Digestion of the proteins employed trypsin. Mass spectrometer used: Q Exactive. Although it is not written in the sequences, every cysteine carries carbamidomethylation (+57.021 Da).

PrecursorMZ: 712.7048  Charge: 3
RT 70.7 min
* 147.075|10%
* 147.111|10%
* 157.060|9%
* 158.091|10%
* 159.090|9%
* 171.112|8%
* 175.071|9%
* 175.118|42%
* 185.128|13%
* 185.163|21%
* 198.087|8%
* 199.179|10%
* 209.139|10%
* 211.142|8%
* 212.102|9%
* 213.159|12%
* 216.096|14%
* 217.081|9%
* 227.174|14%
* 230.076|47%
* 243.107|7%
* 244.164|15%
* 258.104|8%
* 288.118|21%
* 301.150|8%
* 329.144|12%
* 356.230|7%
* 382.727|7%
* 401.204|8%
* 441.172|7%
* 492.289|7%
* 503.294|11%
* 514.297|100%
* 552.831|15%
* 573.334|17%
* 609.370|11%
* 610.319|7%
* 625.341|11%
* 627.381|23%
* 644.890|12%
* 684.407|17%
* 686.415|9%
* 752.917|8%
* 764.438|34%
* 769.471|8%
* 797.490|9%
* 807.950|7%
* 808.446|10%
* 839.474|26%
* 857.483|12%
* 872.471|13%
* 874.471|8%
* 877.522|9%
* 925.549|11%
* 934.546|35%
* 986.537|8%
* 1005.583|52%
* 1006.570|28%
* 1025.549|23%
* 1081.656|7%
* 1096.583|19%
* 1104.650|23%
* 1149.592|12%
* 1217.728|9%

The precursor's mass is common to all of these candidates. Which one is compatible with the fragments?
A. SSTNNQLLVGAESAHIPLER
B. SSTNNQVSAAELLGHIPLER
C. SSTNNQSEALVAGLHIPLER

Chosen: C (SSTNNQSEALVAGLHIPLER).

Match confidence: 0.99
Ion assignments: 175.118 is y1+, 514.297 is y4+, 627.381 is y5+, 764.438 is y6+, 382.727 is y6++, 877.522 is y7+, 934.546 is y8+, 1005.583 is y9+, 503.294 is y9++, 1104.650 is y10+, 552.831 is y10++, 1217.728 is y11+, 609.370 is y11++, 644.890 is y12++, 752.917 is y14++, 175.071 is b2+, 158.091 is y1-NH3+, 807.950 is y15-H2O++, 808.446 is y15-NH3++, 157.060 is b2-H2O+, 258.104 is b3-H2O+, 147.075 is a2+, 171.112 is internal VA, 185.128 is internal AL, 185.163 is internal LV-CO, 198.087 is internal TN-H2O, 211.142 is internal IP, 213.159 is internal LV, 216.096 is internal TN, 217.081 is internal SE, 243.107 is internal NQ, 288.118 is internal SEA, 401.204 is internal SEAL